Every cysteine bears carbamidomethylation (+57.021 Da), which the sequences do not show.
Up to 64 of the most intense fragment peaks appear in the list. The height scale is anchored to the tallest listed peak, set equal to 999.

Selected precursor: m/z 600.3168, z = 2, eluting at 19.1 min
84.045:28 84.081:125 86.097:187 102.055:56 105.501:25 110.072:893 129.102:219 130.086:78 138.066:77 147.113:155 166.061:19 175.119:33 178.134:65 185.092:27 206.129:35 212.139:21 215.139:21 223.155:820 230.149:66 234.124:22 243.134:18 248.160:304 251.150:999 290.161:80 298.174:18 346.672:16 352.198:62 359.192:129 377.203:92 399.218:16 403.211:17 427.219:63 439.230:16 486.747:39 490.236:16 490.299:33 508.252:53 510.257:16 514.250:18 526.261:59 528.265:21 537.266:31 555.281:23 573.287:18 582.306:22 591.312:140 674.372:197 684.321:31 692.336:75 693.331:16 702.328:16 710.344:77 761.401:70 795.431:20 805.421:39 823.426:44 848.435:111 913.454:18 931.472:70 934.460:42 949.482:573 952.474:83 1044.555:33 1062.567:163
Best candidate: HLTSSPSIETK
Est. probability: 99%
Modified residues: none
Calculated monoisotopic mass: 1198.6194 Da
Intensity explained: 90%
Protein match: Uncharacterized protein (Moth_1802, Q2RHI7)
Measured neutral mass: 1198.619 Da
Residues whose order the peaks leave open: P6-S7
Ions assigned:
147.113	y1
248.160	y2
377.203	y3
674.372	y6
761.401	y7
848.435	y8
949.482	y9
1062.567	y10
251.150	b2
352.198	b3
439.230	b4
526.261	b5
710.344	b7
823.426	b8
952.474	b9
129.102	y1-H2O
130.086	y1-NH3
230.149	y2-H2O
359.192	y3-H2O
931.472	y9-H2O
1044.555	y10-H2O
508.252	b5-H2O
692.336	b7-H2O
346.672	b7-H2O(2+)
805.421	b8-H2O
403.211	b8-H2O(2+)
934.460	b9-H2O
223.155	a2
795.431	a8
591.312	precursor-H2O(2+)
185.092	internal-SP
215.139	internal-LT
243.134	internal-IE
298.174	internal-PSI
427.219	internal-PSIE
528.265	internal-PSIET
84.045	E-H2O immonium
84.081	K-NH3 immonium
86.097	L/I immonium
102.055	E immonium
110.072	H immonium

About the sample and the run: Sample organism: Moorella thermoacetica ATCC 39073. Experimental condition: strain: ATCC 39073; material: spores; treatment: sporulation at 55 °C; medium: meat liver agar; extract: total spore protein extract. Proteins were digested with trypsin. Spectra were acquired by HCD fragmentation; the instrument was Exactive Plus.